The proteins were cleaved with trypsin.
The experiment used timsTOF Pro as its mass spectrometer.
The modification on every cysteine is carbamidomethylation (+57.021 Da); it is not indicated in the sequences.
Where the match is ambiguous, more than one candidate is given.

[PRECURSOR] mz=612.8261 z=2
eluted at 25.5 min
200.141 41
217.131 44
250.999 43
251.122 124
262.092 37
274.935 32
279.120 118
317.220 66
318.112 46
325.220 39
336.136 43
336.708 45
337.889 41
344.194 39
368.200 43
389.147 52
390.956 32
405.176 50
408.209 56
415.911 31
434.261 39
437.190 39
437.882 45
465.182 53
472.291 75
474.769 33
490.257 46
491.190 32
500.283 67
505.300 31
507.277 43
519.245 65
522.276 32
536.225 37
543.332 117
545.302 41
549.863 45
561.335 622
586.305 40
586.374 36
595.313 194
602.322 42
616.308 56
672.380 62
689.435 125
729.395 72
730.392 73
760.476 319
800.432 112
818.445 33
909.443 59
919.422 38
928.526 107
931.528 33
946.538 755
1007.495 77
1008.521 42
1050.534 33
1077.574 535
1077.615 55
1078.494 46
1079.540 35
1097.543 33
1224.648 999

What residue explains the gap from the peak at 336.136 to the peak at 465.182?
The residue mass of glutamate (E) is 129.043, which matches the gap of 129.046.

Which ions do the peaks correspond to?
200.14 y2-H2O, 251.12 a2, 279.12 b2, 317.22 y3, 318.11 MGE internal, 336.14 b3, 336.71 y6-NH3^2+, 389.15 MGEA internal, 437.19 a4, 465.18 b4, 472.29 KPFV internal, 536.23 b5, 561.34 y5, 689.44 y6, 760.48 y7, 928.53 y9-H2O, 946.54 y9, 1007.50 b9, 1077.57 y10, 1224.65 prec

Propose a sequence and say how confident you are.
FMGEAKPFVAK [99%]

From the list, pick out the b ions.
b2, b3, b4, b5 and b9.

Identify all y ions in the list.
y3, y5, y6, y7, y9 and y10.

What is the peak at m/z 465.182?
The peak at m/z 465.182 is b4: the first 4 residues (FMGE), charge 1+.

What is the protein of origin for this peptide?
Glycine--tRNA ligase beta subunit (glyS, A0A0H3C804), residues 178 to 188.